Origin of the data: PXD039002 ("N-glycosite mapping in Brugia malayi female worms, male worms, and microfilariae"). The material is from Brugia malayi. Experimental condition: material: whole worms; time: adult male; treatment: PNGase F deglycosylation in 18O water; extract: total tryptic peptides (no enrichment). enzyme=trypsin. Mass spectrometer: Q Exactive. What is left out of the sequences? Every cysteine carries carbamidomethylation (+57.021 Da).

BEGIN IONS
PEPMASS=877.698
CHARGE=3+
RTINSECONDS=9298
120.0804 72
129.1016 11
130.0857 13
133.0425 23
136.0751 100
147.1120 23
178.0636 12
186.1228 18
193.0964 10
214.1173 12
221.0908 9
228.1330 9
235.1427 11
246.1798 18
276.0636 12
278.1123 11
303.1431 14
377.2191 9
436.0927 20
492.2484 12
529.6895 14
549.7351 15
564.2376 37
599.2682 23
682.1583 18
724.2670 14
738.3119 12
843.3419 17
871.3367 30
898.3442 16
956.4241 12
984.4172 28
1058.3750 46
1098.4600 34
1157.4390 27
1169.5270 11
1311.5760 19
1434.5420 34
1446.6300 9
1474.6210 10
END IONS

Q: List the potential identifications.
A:
- YREDCFINVGGYVCCDMDMVK - confident

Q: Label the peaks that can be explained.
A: 147.1120 (y1 +K), 246.1798 (y2 +V), 377.2191 (y3 +M), 492.2484 (y4 +D), 738.3119 (y6 +DM), 898.3442 (y7 +C), 1058.3750 (y8 +C), 529.6895 (y8²⁺), 1157.4390 (y9 +V), 1434.5420 (y12 +GGY), 564.2376 (b4), 724.2670 (b5 +C), 871.3367 (b6 +F), 984.4172 (b7 +I), 1098.4600 (b8 +N), 549.7351 (b8²⁺), 599.2682 (b9²⁺ +V), 1311.5760 (b11 +GG), 1474.6210 (b12 +Y), 129.1016 (y1-H2O), 130.0857 (y1-NH3), 303.1431 (b2-NH3), 843.3419 (a6), 956.4241 (a7), 1446.6300 (a12), 186.1228 (internal-NV-CO), 193.0964 (internal-GY-CO), 214.1173 (internal-NV), 221.0908 (internal-GY), 228.1330 (internal-IN), 276.0636 (internal-DC), 278.1123 (internal-GGY), 436.0927 (internal-CCD), 120.0804 (imm. F), 133.0425 (imm. C(cam)), 136.0751 (imm. Y)

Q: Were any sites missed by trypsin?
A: No cut occurred after R2, so the count is 1.

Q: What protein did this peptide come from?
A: Bm3994 (Bm3994, A0A0J9XV85), residues 21 to 41.